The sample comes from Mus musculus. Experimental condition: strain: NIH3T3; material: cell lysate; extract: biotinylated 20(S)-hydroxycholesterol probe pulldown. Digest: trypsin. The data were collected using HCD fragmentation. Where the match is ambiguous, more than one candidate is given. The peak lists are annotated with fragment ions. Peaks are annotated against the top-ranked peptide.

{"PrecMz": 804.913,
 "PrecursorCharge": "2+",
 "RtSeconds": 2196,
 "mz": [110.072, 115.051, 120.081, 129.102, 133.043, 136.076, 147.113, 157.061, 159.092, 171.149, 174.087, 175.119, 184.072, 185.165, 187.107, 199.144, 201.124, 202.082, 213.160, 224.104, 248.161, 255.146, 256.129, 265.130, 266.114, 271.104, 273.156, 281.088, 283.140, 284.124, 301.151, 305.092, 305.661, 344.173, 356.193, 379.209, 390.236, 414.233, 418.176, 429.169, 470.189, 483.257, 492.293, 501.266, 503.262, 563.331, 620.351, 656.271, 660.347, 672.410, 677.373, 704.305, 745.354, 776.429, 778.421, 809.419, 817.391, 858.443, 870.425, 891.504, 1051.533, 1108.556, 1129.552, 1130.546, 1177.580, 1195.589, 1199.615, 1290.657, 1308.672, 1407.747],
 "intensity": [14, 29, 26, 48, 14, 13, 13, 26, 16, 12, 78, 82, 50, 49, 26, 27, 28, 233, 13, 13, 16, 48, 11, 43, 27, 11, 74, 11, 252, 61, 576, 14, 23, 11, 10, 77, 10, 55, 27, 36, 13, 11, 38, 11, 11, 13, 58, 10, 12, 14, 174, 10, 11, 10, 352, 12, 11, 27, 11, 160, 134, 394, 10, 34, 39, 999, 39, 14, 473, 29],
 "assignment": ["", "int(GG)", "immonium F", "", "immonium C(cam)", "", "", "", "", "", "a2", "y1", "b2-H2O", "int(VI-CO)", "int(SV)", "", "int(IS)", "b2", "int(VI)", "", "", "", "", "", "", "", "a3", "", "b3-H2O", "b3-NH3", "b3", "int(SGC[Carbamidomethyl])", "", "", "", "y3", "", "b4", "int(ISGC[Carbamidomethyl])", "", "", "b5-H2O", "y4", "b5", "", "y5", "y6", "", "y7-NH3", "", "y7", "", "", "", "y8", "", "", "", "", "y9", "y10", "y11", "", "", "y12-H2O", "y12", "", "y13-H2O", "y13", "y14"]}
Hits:
1. NSVISGC[Carbamidomethyl]ITGGAIGFR [99%]
Mods: carbamidomethylation on C7
Calculated mass: 1607.8090 Da
Explained intensity: 88%
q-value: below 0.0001
Protein's organism: Mus musculus
Order not fixed by the main ion series: N1-S2, G14-F15